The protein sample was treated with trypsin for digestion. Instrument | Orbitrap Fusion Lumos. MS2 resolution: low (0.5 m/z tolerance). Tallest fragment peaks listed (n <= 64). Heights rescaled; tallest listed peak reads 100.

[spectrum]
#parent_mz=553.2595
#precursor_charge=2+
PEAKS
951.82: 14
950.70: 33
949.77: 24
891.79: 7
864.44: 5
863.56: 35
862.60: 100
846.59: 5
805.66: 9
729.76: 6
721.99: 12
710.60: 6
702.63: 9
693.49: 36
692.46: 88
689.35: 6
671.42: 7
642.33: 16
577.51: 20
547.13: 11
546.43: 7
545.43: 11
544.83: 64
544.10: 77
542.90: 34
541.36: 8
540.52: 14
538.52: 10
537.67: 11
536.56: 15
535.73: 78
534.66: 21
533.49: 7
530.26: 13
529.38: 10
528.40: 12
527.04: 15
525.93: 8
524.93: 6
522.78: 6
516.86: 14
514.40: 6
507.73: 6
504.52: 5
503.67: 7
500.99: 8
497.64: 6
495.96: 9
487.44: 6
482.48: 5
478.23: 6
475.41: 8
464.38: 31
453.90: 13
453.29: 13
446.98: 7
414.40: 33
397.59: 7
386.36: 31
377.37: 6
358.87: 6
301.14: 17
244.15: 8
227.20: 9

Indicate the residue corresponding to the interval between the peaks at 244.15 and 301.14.
The residue mass of glycine (G) is 57.02, which matches the gap of 56.99.

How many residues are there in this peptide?
It contains 10 residues.

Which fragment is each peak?
377.37 -> y3; 464.38 -> y4; 577.51 -> y5; 692.46 -> y6; 805.66 -> y7; 862.60 -> y8; 495.96 -> y9^2+; 244.15 -> b2; 301.14 -> b3; 414.40 -> b4; 642.33 -> b6; 227.20 -> b2-NH3; 386.36 -> a4; 544.10 -> p-H2O^2+; 693.49 -> y6 iso1; 863.56 -> y8 iso1

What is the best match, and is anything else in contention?
* DQGIDLSSDR 0.99

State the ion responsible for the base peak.
m/z 862.60 corresponds to y8, i.e. the last 8 residues (GIDLSSDR), charge 1+.

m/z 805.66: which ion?
The annotation at m/z 805.66 is y7, which stands for the last 7 residues (IDLSSDR), charge 1+.